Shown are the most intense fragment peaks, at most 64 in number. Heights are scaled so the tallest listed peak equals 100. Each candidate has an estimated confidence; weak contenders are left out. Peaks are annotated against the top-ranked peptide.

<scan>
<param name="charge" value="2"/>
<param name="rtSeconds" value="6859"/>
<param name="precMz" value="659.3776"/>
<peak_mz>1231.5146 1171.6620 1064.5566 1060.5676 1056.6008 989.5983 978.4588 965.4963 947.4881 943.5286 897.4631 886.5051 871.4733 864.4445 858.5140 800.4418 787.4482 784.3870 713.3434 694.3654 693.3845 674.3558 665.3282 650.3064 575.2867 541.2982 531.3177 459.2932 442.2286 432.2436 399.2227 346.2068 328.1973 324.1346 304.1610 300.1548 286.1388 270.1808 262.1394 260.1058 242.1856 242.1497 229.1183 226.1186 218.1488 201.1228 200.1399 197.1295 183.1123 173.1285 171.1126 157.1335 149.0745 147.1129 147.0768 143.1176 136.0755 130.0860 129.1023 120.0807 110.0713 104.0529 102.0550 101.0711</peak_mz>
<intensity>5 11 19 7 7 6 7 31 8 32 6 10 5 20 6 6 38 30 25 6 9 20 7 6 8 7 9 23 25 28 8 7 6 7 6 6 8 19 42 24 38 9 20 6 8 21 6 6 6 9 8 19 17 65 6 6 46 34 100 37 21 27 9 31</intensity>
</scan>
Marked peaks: [(147.1129, "y1 +K"), (262.1394, "y2 +D"), (432.2436, "y4 +GL"), (531.3177, "y5 +V"), (989.5983, "y9"), (575.2867, "b4"), (674.3558, "b5 +V"), (787.4482, "b6 +L"), (886.5051, "b7 +V"), (943.5286, "b8 +G"), (1056.6008, "b9 +L"), (1171.6620, "b10 +D"), (129.1023, "y1-H2O"), (130.0860, "y1-NH3"), (858.5140, "a7"), (270.1808, "int. LVG"), (286.1388, "int. GLD"), (459.2932, "int. VFVL"), (120.0807, "imm F")]
Assignment: D[Carbamidomethyl]RVFVLVGLDK
Certainty: 50%
Other possibilities: [Carbamidomethyl]-DRVFVLVGLDK - 10%; none of these - 40%

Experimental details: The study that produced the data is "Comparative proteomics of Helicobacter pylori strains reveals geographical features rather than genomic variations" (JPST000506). Sample details: organism: Helicobacter pylori. Digest: trypsin.